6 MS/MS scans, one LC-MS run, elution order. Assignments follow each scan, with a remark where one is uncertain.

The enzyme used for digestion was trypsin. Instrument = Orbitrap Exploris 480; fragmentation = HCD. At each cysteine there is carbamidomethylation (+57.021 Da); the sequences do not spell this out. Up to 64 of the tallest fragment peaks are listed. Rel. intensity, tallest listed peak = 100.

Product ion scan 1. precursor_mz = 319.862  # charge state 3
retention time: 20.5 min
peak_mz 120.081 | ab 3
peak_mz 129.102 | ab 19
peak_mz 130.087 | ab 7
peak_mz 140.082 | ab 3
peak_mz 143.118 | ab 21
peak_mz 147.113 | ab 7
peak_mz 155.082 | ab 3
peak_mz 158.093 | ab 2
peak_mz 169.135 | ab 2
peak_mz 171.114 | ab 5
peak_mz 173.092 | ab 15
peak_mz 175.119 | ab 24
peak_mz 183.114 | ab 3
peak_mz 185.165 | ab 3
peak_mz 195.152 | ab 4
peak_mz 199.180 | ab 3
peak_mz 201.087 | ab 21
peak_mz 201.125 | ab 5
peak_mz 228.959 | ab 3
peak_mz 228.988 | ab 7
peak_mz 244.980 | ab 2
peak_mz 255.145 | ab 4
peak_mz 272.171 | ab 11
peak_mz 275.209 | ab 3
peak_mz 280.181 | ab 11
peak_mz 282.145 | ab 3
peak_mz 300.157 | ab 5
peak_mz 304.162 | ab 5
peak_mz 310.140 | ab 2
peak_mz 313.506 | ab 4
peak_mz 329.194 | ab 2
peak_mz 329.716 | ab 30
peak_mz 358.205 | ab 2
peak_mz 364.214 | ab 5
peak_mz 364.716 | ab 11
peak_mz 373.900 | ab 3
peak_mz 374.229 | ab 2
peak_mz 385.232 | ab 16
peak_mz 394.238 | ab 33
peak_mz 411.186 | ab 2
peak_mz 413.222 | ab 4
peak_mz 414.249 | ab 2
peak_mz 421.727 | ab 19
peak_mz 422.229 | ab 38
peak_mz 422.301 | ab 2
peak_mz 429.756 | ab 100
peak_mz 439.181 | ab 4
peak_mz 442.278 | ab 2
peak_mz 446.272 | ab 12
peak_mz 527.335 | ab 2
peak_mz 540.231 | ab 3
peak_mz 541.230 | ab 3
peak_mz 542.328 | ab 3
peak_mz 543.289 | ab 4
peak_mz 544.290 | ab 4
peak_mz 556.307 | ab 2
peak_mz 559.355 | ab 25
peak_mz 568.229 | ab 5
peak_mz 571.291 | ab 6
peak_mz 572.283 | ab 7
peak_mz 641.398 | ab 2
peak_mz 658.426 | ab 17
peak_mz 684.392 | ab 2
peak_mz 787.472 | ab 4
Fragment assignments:
m/z 429.756: y7^2+
m/z 394.238: y6^2+
m/z 329.716: y5^2+
m/z 559.355: y4
m/z 175.119: y1
m/z 201.087: internal AE
m/z 143.118: a2
m/z 658.426: y5
m/z 385.232: y6-18^2+
m/z 173.092: internal AE-28
m/z 446.272: y3
m/z 280.181: y4^2+
m/z 304.162: y2
m/z 171.114: b2
m/z 300.157: b3
m/z 787.472: y6
m/z 542.328: y4-17
m/z 282.145: b3-18
m/z 641.398: y5-17
m/z 158.093: y1-17
Peptide matches:
#1 VAEVLK(+14.02)ER (prob. 90%)
Mods: methylation on K6; Residues whose order the peaks leave open: none

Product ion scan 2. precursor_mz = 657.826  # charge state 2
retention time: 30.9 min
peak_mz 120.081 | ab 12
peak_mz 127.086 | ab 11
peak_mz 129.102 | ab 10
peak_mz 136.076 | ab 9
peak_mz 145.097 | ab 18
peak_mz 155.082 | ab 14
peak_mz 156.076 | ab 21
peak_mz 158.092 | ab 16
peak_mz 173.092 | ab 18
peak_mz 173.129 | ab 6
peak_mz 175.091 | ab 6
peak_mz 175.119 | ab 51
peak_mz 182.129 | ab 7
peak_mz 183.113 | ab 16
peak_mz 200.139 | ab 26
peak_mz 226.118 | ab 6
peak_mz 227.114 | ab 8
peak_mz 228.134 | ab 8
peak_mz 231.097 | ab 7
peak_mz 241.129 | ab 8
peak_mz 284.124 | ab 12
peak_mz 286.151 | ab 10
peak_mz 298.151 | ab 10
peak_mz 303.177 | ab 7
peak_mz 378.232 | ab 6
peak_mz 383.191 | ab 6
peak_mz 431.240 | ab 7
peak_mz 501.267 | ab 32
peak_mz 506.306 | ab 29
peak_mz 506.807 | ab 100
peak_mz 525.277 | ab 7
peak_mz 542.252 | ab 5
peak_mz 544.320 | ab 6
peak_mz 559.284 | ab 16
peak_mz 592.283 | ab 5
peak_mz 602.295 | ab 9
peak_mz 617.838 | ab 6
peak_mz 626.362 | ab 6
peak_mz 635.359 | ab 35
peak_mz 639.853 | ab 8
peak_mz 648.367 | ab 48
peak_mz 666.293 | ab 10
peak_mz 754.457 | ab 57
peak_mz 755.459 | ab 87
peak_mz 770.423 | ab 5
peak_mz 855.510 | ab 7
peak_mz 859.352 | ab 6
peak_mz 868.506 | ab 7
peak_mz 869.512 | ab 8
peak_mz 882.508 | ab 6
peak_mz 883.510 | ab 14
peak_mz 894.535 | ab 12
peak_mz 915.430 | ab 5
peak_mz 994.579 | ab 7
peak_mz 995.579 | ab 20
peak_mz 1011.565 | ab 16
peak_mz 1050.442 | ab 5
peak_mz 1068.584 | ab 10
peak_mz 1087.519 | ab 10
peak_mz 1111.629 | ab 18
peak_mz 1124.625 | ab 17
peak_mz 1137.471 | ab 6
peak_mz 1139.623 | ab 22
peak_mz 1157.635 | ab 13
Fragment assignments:
m/z 200.139: a2
m/z 156.076: y1
m/z 298.151: y3
m/z 1087.519: y12
m/z 228.134: b2
m/z 227.114: y2
m/z 525.277: y6
m/z 383.191: b4-17
m/z 915.430: y10
Peptide matches:
#1 QVATSTAMGAVAAH (prob. 75%)

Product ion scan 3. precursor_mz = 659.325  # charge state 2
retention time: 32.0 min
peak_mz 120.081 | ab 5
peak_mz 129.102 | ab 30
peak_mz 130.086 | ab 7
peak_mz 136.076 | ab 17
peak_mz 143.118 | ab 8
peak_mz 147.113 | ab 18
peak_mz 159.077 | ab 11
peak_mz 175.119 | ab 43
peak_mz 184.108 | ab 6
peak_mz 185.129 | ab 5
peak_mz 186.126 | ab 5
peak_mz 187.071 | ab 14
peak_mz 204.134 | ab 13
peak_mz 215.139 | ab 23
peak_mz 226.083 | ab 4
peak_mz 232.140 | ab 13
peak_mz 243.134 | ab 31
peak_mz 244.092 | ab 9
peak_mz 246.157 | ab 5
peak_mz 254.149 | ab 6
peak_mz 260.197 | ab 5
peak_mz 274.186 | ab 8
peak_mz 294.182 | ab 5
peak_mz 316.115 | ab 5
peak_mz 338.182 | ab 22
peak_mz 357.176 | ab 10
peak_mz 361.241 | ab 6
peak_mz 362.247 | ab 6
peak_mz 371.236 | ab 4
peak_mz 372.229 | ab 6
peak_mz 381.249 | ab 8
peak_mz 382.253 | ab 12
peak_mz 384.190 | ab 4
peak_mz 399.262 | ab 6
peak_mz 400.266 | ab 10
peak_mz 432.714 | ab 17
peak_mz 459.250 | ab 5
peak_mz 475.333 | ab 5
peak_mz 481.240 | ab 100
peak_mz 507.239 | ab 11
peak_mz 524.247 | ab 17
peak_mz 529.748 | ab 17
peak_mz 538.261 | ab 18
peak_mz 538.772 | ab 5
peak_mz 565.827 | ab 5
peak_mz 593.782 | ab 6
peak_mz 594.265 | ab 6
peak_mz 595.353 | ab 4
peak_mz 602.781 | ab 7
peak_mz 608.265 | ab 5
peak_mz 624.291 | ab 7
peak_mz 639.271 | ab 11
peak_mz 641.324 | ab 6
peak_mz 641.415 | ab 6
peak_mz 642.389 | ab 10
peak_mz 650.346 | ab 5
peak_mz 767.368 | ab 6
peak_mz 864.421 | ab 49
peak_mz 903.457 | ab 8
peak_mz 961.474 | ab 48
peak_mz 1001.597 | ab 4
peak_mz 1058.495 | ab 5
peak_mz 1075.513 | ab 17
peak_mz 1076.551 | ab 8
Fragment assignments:
m/z 481.240: y8^2+
m/z 864.421: y7
m/z 961.474: y8
m/z 175.119: y1
m/z 243.134: b2
m/z 215.139: a2
m/z 338.182: y2
m/z 538.261: y9^2+
m/z 136.076: imm Y
m/z 432.714: y7^2+
m/z 1075.513: y9
m/z 529.748: y9-17^2+
m/z 524.247: y4
m/z 187.071: internal GE
m/z 639.271: y5
m/z 159.077: internal GE-28
m/z 357.176: b3
m/z 244.092: internal EN
m/z 602.781: y10^2+
m/z 767.368: y6
m/z 594.265: y10-17^2+
m/z 593.782: y10-18^2+
m/z 1058.495: y9-17
m/z 384.190: y6^2+
m/z 226.083: internal EN-18
Peptide matches:
#1 IENPPKDGEYR (prob. 99%)
Mods: none; Termini: one end was not made by the enzyme; Residues whose order the peaks leave open: G8-E9

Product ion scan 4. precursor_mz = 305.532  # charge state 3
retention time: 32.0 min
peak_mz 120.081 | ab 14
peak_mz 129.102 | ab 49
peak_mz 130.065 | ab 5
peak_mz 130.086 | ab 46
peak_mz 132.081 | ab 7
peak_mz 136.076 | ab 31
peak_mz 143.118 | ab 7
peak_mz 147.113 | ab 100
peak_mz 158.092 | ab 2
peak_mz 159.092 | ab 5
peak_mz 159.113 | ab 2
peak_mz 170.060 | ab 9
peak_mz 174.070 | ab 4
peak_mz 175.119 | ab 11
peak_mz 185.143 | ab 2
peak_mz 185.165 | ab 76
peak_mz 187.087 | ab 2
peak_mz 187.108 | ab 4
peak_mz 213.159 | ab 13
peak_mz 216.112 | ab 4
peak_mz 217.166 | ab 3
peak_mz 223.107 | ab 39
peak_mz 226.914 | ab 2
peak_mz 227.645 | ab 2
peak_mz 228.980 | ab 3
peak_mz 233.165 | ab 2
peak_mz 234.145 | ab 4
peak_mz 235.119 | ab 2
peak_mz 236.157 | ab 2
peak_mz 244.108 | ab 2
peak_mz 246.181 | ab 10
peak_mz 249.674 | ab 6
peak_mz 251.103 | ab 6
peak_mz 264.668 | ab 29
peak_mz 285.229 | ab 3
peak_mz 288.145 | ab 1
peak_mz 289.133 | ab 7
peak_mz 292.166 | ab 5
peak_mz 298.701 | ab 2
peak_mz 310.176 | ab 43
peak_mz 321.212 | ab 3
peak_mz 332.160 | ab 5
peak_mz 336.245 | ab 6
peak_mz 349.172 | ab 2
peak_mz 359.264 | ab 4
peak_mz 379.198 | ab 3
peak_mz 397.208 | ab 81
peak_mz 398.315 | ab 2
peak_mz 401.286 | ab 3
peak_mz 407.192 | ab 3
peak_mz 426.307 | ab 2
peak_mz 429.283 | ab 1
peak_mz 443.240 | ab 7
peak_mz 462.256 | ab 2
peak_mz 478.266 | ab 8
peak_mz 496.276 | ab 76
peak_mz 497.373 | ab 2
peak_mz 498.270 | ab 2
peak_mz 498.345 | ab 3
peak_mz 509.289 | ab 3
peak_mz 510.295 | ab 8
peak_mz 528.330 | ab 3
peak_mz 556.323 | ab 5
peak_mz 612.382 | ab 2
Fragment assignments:
m/z 147.113: y1
m/z 129.102: y1-18
m/z 130.086: y1-17
m/z 246.181: y2
m/z 443.240: b4
m/z 336.245: y6^2+
m/z 159.092: imm W
m/z 556.323: b5
m/z 359.264: y3
m/z 216.112: a2
m/z 528.330: a5
m/z 426.307: internal K(+14.02)GLL
m/z 244.108: b2
m/z 429.283: y7^2+
Peptide matches:
#1 GWK(+14.02)GLLVK (prob. 90%)
Mods: methylation on K3; Residues whose order the peaks leave open: K3-G4

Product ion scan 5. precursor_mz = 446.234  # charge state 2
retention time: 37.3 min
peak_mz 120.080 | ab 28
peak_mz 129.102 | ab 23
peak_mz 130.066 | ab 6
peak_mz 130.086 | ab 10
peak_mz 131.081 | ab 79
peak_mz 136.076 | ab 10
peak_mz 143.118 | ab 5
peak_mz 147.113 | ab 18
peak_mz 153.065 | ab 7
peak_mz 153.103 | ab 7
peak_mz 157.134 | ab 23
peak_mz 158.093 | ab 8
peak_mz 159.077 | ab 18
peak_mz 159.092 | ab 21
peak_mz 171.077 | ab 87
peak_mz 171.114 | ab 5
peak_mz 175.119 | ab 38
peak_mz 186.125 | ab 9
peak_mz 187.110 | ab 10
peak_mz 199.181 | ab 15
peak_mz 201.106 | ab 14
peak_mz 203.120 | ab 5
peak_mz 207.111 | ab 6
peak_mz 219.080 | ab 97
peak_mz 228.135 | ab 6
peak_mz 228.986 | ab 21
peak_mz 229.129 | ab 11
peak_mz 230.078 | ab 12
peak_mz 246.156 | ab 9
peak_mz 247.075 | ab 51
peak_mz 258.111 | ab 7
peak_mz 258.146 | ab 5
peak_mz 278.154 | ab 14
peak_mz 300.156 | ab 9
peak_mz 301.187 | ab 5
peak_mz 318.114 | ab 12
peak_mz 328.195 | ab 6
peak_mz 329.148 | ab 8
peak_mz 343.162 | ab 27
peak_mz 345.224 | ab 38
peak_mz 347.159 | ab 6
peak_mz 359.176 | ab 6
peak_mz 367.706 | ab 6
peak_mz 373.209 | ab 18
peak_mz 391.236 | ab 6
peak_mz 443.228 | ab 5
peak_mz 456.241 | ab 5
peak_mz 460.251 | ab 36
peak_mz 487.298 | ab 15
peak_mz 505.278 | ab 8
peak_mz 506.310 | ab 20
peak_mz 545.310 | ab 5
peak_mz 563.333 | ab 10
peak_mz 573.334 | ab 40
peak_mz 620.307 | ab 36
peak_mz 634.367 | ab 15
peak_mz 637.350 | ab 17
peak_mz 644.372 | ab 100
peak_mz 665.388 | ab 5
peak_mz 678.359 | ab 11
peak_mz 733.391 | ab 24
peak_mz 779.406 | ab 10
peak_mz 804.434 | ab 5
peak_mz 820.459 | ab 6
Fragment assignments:
m/z 131.081: a2
m/z 620.307: y5
m/z 733.391: y6
m/z 129.102: y1-18
m/z 147.113: y1
m/z 159.077: b2
m/z 278.154: y2
m/z 130.086: y1-17
m/z 505.278: y4
m/z 391.236: y3
m/z 804.434: y7
Peptide matches:
#1 SAIDNLMK (prob. 98%)
Mods: none; Termini: one end was not made by the enzyme; Residues whose order the peaks leave open: none

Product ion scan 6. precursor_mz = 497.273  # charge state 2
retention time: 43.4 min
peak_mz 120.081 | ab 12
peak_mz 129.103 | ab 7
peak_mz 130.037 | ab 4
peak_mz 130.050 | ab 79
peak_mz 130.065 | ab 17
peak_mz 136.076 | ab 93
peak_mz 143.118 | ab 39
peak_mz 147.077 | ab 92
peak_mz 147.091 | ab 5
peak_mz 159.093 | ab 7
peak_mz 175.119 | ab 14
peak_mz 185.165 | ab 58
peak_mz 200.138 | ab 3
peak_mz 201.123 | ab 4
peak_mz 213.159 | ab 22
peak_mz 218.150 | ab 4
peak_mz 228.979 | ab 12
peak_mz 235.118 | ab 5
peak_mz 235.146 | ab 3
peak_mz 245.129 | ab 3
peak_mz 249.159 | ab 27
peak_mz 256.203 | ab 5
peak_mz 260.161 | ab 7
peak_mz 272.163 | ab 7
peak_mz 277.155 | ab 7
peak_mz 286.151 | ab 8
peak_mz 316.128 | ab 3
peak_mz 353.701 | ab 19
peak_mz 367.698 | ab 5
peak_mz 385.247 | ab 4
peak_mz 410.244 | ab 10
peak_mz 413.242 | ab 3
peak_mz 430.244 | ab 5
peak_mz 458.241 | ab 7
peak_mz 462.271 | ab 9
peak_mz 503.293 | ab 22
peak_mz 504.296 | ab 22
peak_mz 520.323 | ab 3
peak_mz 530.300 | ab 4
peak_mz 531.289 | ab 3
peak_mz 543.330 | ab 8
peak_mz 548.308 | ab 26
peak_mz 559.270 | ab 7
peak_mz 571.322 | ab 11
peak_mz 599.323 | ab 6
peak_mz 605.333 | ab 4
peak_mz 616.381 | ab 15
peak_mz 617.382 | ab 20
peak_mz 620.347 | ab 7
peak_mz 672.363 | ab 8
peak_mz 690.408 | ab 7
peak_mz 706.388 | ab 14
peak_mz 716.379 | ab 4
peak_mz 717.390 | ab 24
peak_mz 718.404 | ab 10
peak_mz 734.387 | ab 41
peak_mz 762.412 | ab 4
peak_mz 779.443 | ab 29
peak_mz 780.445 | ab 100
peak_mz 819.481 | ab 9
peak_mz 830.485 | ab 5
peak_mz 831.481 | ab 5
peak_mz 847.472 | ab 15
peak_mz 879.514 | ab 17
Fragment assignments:
m/z 136.076: imm Y
m/z 147.077: y1
m/z 130.050: y1-17
m/z 734.387: b5
m/z 249.159: a2
m/z 548.308: b4
m/z 717.390: y5
m/z 847.472: b6
m/z 706.388: a5
m/z 571.322: internal LK(+14.02)EW
m/z 819.481: a6
m/z 458.241: internal K(+14.02)EW
m/z 272.163: internal K(+14.02)E
m/z 159.093: imm W
m/z 277.155: b2
m/z 260.161: y2
m/z 256.203: internal LK(+14.02)
m/z 367.698: b5^2+
m/z 831.481: y6 M+1
m/z 830.485: y6
m/z 530.300: b4-18
m/z 385.247: internal LK(+14.02)E
m/z 716.379: b5-18
m/z 316.128: internal EW
Peptide matches:
#1 YLK(+14.02)EWLQ (prob. 65%)
#2 YLKE(+14.02)WLQ (prob. 20%)
The fragments leave the site open.